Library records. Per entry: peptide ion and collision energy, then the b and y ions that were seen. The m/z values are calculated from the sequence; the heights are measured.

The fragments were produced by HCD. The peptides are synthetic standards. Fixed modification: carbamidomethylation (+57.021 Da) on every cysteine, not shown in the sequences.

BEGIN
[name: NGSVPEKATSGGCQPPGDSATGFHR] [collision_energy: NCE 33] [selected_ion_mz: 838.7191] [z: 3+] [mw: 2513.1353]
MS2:
172.0717[1136] b2,
175.1190[944] y1,
259.1037[1677] b3,
312.1779[478] y2,
358.1721[442] b4,
516.2678[345] y4,
522.7465[1581] y10^2,
571.2729[10000] y11^2,
617.3154[488] y5,
688.3525[333] y6,
775.3846[1996] y7,
870.3863[288] b18^2,
884.4472[265] b9,
890.4115[409] y8,
947.4330[1228] y9,
1044.4857[5327] y10,
1078.9926[1382] y21^2,
1085.5222[271] b12,
1141.5385[5752] y11,
1245.5529[385] b13,
1373.6115[963] b14
END

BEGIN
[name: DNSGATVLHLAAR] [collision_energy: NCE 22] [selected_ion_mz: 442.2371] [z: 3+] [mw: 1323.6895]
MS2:
175.1190[160] y1,
230.0771[3477] b2,
246.1561[181] y2,
284.1717[712] y5^2,
317.1092[530] b3,
317.1932[647] y3,
340.7137[884] y6^2,
374.1306[40] b4,
390.2480[1121] y7^2,
430.2773[976] y4,
440.7718[4692] y8^2,
476.2903[3992] y9^2,
504.8011[5645] y10^2,
548.3171[10000] y11^2,
567.3362[1638] y5,
605.3386[101] y12^2,
680.4202[1323] y6,
779.4886[370] y7,
880.5363[176] y8
END

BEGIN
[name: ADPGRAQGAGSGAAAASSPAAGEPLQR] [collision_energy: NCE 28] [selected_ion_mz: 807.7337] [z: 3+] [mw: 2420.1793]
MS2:
175.1190[526] y1,
469.7563[3052] y9^2,
484.7309[205] b11^2,
513.2416[670] b12^2,
513.3143[2305] y4,
548.7601[2686] b13^2,
584.2787[3699] b14^2,
619.7972[2942] b15^2,
642.3569[300] y5,
655.3158[1401] b16^2,
696.3423[596] b7,
698.8318[374] b17^2,
699.3784[2512] y6,
742.3478[243] b18^2,
770.4155[1765] y7,
824.4009[552] b9,
826.3928[198] b20^2,
841.4526[1091] y8,
861.9113[218] b21^2,
938.5054[10000] y9,
968.4544[409] b11,
1025.5375[2158] y10,
1096.5131[607] b13,
1112.5695[3350] y11,
1118.0648[307] y25^2,
1167.5502[819] b14,
1183.6066[1654] y12,
1238.5873[712] b15,
1254.6437[627] y13,
1309.6244[478] b16,
1325.6808[266] y14,
1396.6564[320] b17,
1483.6884[538] b18
END

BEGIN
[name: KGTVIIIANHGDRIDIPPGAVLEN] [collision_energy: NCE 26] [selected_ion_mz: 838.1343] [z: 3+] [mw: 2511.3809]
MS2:
133.0608[1715] y1,
186.1237[96] b2,
262.1034[1719] y2,
375.1874[1969] y3,
386.2398[264] b4,
474.2558[395] y4,
499.3239[345] b5,
524.3191[297] b10^2,
610.3433[197] b12^2,
612.4079[377] b6,
688.3939[307] b13^2,
699.3672[632] y7,
725.4920[280] b7,
733.3859[353] y14^2,
744.9359[184] b14^2,
796.4199[3877] y8,
802.4493[4741] b15^2,
858.9914[10000] b16^2,
907.5178[1992] b17^2,
910.5720[255] b9,
956.0442[393] b18^2,
984.5549[1179] b19^2,
1020.0734[9331] b20^2,
1047.6310[206] b10,
1069.6077[9541] b21^2,
1126.1497[3049] b22^2,
1190.6710[422] b23^2
END

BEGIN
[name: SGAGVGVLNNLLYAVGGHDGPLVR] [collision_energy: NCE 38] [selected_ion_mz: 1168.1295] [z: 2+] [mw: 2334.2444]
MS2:
145.0608[223] b2,
175.1190[789] y1,
216.0979[290] b3,
273.1194[1120] b4,
274.1874[170] y2,
372.1878[598] b5,
429.2092[681] b6,
484.3242[281] y4,
528.2776[556] b7,
541.3456[10000] y5,
641.3617[174] b8,
656.3726[525] y6,
793.4315[350] y7,
850.4530[530] y8,
907.4744[2402] y9,
982.5316[197] b11,
982.5392[197] y19^2,
1006.5428[1276] y10,
1077.5800[1904] y11,
1240.6433[2573] y12,
1353.7274[1738] y13,
1466.8114[604] y14,
1580.8544[448] y15,
1694.8973[474] y16,
1807.9813[510] y17
END

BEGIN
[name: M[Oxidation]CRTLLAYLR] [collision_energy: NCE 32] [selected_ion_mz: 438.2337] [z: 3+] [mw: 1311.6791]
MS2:
175.1190[5020] y1,
232.5909[446] b3^2,
283.1147[1382] b4^2,
288.2030[1875] y2,
339.6567[508] b5^2,
451.2664[4731] y3,
464.1744[357] b3,
503.3138[360] y8^2,
522.3035[10000] y4,
565.2221[2083] b4,
583.3292[1332] y9^2,
635.3875[4949] y5,
678.3062[3484] b5,
791.3903[843] b6
END

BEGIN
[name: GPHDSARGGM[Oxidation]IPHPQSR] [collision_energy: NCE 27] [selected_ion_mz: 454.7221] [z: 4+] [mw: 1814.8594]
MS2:
155.0815[889] b2,
244.1348[3728] y4^2,
262.1510[214] y2,
292.1404[927] b3,
390.2096[586] y3,
407.1674[440] b4,
441.5630[261] y12^3,
443.8754[1604] b13^3,
470.5737[1956] y13^3,
487.2623[5005] y4,
491.2504[300] y8^2,
491.7116[632] b10^2,
508.9160[5635] y14^3,
548.2537[1232] b11^2,
554.6024[10000] y15^3,
596.7800[383] b12^2,
665.3094[877] b13^2,
705.3569[301] y13^2
END

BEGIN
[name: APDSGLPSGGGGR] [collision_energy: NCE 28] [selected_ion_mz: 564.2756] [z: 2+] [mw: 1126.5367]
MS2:
169.0972[656] b2,
175.1190[161] y1,
284.1241[801] b3,
294.1484[222] y7^2,
346.1833[77] y4,
371.1561[433] b4,
403.2048[197] y5,
428.1776[517] b5,
480.2307[83] y11^2,
490.2368[305] y6,
528.7571[3789] y12^2,
541.2617[2896] b6,
587.2896[10000] y7,
700.3737[598] y8,
757.3951[1096] y9,
782.3679[175] b9,
844.4272[1148] y10,
959.4541[1381] y11
END